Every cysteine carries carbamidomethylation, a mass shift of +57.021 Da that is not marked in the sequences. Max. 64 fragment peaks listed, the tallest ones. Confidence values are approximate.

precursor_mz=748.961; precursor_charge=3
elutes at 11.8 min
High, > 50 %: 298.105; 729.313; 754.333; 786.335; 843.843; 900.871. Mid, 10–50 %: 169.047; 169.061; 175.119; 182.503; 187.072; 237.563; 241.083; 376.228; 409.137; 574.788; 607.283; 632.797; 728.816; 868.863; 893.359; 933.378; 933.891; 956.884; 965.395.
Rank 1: EGEENDDEDM[+15.9949]QEERNPHR (confidence 90%)
PTMs: oxidation on M10; Formula: C85H129N29O41S; Share of listed intensity explained: 65%; Cleavages seen: 7 of 17; Protein match: DNA-directed RNA polymerase I subunit RPA1 (POLR1A, O95602); Position in protein: 1436-1453; Species: Homo sapiens; Neutral mass: 2243.861 Da
Peak assignments: b2-H2O = 169.061, y1 = 175.119, b2 = 187.072, b3-H2O = 298.105, y11++ = 728.816, y12-CH4SO++ = 754.333, y12++ = 786.335, y13++ = 843.843, y14-CH4SO++ = 868.863, y14++ = 900.871, y15-NH3++ = 956.884, y15++ = 965.395

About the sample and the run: The material is from Homo sapiens. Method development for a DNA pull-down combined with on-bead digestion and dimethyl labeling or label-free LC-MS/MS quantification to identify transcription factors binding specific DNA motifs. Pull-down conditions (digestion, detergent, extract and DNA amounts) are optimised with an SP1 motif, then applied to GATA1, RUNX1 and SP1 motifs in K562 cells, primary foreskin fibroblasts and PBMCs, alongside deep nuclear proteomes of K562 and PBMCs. The sample: treatment: SP1 motif DNA; method: label-free; reduction/alkylation: TCEP and MMTS. Proteins were cut into peptides with trypsin. Fragmentation method: HCD.